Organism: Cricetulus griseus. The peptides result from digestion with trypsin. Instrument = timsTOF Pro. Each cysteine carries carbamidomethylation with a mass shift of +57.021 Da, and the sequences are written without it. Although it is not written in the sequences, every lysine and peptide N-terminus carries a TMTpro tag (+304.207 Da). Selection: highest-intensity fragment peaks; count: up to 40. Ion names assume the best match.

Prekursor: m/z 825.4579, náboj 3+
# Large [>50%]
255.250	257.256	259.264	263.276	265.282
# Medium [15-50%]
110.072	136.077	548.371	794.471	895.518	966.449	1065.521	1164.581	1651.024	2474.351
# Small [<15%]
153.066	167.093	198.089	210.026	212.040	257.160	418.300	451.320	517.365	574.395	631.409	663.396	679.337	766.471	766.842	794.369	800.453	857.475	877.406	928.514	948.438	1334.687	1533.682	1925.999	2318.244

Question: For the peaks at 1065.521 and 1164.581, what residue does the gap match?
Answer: gap=99.060; residue=valine (V); residue mass=99.068

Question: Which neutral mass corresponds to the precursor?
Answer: Using (m/z − 1.00728) × 3, the mass is 2473.352 Da.

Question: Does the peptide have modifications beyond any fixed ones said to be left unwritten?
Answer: None.

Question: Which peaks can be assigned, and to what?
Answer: 451.320: y1 +K; 548.371: y2 +P; 663.396: y3 +D; 800.453: y4 +H; 857.475: y5 +G; 928.514: y6 +A; 679.337: b3 +CVD; 794.369: b4 +D; 966.449: b6 +TA; 1065.521: b7 +V; 1164.581: b8 +V; 1334.687: b10 +LG; 877.406: b5-H2O; 948.438: b6-H2O; 2474.351: precursor; 110.072: H immonium

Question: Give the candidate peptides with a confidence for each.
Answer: {"CVDDTAVVLGVLAGHDPK": 0.99}